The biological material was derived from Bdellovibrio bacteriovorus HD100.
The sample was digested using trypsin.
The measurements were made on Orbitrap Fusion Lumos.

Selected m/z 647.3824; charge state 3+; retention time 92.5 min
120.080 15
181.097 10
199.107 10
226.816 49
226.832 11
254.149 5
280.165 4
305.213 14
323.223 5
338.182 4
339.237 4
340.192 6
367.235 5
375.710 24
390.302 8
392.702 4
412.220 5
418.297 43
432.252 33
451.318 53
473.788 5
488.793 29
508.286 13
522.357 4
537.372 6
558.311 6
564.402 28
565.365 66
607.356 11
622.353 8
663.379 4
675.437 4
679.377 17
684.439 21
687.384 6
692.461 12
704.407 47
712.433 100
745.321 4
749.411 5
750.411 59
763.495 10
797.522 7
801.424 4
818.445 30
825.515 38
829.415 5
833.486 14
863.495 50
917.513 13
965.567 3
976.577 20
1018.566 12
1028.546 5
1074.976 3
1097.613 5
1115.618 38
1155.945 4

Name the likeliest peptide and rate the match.
[TMTpro]-IFFIPTVNPVGIYR
Assignment confidence: 99%

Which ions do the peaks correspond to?
immonium F at 120.080 | PT-H2O internal at 181.097 | PT internal at 199.107 | PVG internal at 254.149 | intact tag at 305.213 | y2 at 338.182 | PVGI internal at 367.235 | a1 at 390.302 | PTVN internal at 412.220 | b1 at 418.297 | y4 at 508.286 | a2 at 537.372 | y10^2 at 558.311 | b2 at 565.365 | y5 at 607.356 | y12-H2O^2 at 679.377 | a3 at 684.439 | y6-NH3 at 687.384 | y6 at 704.407 | b3 at 712.433 | a4 at 797.522 | y7-NH3 at 801.424 | y7 at 818.445 | b4 at 825.515 | y8 at 917.513 | y9 at 1018.566 | y10-H2O at 1097.613 | y10 at 1115.618